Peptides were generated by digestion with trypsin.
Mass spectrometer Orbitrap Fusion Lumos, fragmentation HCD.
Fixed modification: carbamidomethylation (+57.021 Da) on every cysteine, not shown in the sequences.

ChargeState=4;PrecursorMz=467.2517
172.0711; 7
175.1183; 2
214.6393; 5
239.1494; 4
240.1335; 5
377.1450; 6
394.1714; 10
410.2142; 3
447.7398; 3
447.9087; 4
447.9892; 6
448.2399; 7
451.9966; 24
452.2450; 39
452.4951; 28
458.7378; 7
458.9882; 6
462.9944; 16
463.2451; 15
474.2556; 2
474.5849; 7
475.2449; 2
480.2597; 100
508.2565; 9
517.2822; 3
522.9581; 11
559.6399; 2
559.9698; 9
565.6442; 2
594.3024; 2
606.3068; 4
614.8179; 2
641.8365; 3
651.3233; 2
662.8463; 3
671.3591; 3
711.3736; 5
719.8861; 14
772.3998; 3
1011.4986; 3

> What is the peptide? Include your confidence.
[Carbamyl]-QQKPLGRPFGGGGDRPR
Probability correct: 85%
Alternative assignments: none

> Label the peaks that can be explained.
175.1183 y1 +R
214.6393 y3++ +RP
508.2565 y10++
614.8179 y12++ +GR
410.2142 y12+++
671.3591 y13++ +L
447.9087 y13+++
719.8861 y14++ +P
480.2597 y14+++
522.9581 y15+++ +K
565.6442 y16+++ +Q
172.0711 b1 +[Carbamyl]-Q
606.3068 y12-NH3++
662.8463 y13-NH3++
711.3736 y14-NH3++
462.9944 prec-NH3++++
463.2451 prec-NH3++++ isotope

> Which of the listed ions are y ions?
y1, y3, y10, y12, y13, y14, y15 and y16.